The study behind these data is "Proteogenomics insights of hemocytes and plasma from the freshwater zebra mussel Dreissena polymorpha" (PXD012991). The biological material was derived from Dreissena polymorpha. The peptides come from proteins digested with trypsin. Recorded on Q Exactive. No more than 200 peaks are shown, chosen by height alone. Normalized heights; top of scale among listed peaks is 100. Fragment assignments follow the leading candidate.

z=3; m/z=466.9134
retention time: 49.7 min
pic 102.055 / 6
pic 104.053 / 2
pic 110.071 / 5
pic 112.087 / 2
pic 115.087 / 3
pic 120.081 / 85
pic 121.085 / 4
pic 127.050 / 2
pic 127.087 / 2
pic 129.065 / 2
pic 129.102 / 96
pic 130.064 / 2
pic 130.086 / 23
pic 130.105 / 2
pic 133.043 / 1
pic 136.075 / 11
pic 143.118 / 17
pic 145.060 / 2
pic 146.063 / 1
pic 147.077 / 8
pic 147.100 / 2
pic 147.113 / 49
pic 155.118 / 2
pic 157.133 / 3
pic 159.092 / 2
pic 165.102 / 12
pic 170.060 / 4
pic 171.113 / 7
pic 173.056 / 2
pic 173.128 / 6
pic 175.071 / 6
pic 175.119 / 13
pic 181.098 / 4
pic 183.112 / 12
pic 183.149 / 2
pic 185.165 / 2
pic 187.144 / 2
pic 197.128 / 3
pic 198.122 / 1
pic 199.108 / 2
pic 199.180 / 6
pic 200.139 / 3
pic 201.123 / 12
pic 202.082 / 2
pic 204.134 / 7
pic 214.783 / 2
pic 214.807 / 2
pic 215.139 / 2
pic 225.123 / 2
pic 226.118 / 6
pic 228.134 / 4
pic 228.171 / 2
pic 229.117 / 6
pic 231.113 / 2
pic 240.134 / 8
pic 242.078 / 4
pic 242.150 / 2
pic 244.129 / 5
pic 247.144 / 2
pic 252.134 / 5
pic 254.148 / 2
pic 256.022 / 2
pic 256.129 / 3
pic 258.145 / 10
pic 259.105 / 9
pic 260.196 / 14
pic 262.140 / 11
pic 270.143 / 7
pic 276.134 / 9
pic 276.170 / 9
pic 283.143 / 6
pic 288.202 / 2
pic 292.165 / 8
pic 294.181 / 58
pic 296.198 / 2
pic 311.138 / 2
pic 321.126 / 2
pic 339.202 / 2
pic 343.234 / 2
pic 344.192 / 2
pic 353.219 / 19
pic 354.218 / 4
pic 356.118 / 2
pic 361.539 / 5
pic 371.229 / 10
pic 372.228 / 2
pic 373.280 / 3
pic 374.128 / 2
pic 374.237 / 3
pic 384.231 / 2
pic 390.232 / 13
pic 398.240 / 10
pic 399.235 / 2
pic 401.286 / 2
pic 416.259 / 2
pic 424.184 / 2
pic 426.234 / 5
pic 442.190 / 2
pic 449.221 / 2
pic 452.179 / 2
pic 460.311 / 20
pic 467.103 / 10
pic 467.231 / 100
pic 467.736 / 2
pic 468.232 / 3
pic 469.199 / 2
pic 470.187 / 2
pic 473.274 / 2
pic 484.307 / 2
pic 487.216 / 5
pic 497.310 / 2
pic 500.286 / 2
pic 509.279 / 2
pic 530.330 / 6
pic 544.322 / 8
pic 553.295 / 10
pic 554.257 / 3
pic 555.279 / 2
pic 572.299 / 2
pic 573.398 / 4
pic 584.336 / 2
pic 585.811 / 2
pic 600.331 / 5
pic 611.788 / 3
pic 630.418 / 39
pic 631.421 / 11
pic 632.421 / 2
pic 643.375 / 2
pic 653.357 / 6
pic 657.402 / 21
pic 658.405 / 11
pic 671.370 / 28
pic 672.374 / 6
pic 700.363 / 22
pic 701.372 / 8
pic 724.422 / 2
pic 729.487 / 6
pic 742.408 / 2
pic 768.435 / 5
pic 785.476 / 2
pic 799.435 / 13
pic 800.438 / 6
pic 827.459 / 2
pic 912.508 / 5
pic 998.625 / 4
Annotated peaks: 147.11 (y1), 262.14 (y2), 390.23 (y3), 553.30 (y4), 700.36 (y5), 799.44 (y6), 912.51 (y7), 585.81 (y10 2+), 229.12 (b2), 487.22 (b5), 129.10 (y1-H2O), 130.09 (y1-NH3), 244.13 (y2-H2O), 469.20 (b5-H2O), 470.19 (b5-NH3), 201.12 (a2), 258.15 (a3), 259.11 (internal-GSN), 374.13 (internal-DGSN), 554.26 (internal-FYKD), 120.08 (immonium F), 136.08 (immonium Y), 121.09 (immonium F iso1), 130.11 (y1-H2O iso1), 701.37 (y5 iso1), 800.44 (y6 iso1)
Proposed peptide: LDGSNLVFYKDK
Match confidence: 0.99
Modifications: none
Formula: C64H99N15O20
Theoretical neutral mass: 1397.7191 Da
Mass error: -0.5 ppm
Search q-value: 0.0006
Protein: Uncharacterized protein (DPMN_018825, A0A9D4NHA9)
Position in protein: 24-35
Protein's organism: Dreissena polymorpha
Likely also present: SSVKPTAVGISLIK, charge 3, m/z 467.29; its peaks: 175.07 (b2), 260.20 (y2), 373.28 (y3), 460.31 (y4), 573.40 (y5), 600.33 (b6), 630.42 (y6), 671.37 (b7), 729.49 (y7), 827.46 (b9), 998.63 (y10)